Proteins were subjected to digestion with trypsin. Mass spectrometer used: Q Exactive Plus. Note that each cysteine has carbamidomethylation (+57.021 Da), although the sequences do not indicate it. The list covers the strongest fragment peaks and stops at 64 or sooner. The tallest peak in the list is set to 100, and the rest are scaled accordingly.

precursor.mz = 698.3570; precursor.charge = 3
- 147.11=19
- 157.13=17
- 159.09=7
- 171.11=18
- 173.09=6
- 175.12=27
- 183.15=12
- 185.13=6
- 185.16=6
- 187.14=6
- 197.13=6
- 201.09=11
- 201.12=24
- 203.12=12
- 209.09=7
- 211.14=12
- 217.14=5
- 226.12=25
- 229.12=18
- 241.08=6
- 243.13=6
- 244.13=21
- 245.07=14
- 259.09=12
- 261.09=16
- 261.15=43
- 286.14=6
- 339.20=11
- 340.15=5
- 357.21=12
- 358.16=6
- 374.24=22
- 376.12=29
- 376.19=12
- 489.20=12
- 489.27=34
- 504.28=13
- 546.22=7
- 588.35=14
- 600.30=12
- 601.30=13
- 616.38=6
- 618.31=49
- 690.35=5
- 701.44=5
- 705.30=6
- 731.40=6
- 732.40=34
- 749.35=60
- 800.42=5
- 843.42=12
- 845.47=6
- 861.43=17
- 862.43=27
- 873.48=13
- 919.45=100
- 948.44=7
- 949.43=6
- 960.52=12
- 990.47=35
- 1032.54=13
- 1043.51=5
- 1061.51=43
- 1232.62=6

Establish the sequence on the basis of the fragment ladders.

From precursor m/z 698.3570 and charge 3+, the neutral mass comes to 2092.049 Da.

The y ions, taken from the C-terminus, build up from water plus a proton (19.018):
y1 147.11: +128.09 = K
y2 261.15: +114.04 = N
y3 374.24: +113.09 = L/I
y4 489.27: +115.03 = D
y5 618.31: +129.04 = E
y6 749.35: +131.04 = M
y7 862.43: +113.08 = L/I
y8 919.45: +57.02 = G
y9 1032.54: +113.09 = L/I
y11 1232.62: +200.08 = possibly A + E
MH+ - last y ion: 860.44 = a gap of unknown composition

b ladder as read from the N-terminus, with a proton (1.007) as the base:
b2 244.13: +243.12 = possibly D + K, or R + S
b3 357.21: +113.08 = L/I
b4 504.28: +147.07 = F
b? 861.43: +357.15 = a gap of unknown composition
b? 990.47: +129.04 = E
b? 1061.51: +71.04 = A

Reading, N- to C-terminus: {243.12}LF{357.15}EALGLMEDLNK (unresolved stretches are given as masses). Mass does not tell L from I, so L stands for either.

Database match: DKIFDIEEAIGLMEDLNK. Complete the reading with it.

243.12 = DK (calculated 243.122)
357.15 = DIE (calculated 357.154)
Calculated mass 2092.040 Da; observed 2092.049 Da.

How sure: 0.99
Interpreted peaks: 147.11 is y1 +K, 261.15 is y2 +N, 374.24 is y3 +L, 489.27 is y4 +D, 618.31 is y5 +E, 749.35 is y6 +M, 862.43 is y7 +L, 919.45 is y8 +G, 1032.54 is y9 +I, 1232.62 is y11 +EA, 244.13 is b2 +DK, 357.21 is b3 +I, 504.28 is b4 +F, 861.43 is b7 +DIE, 990.47 is b8 +E, 1061.51 is b9 +A, 600.30 is y5-H2O, 226.12 is b2-H2O, 339.20 is b3-H2O, 601.30 is b5-H2O, 843.42 is b7-H2O, 1043.51 is b9-H2O, 157.13 is int. AI-CO, 171.11 is int. IG, 173.09 is int. EA-CO, 185.13 is int. AI, 201.09 is int. EA, 201.12 is int. DI-CO, 229.12 is int. DI, 241.08 is int. EE-H2O, 243.13 is int. IE, 245.07 is int. ED, 259.09 is int. EE, 261.09 is int. ME, 340.15 is int. DIE-H2O, 358.16 is int. DIE, 376.12 is int. MED, 376.19 is int. IFD, 489.20 is int. LMED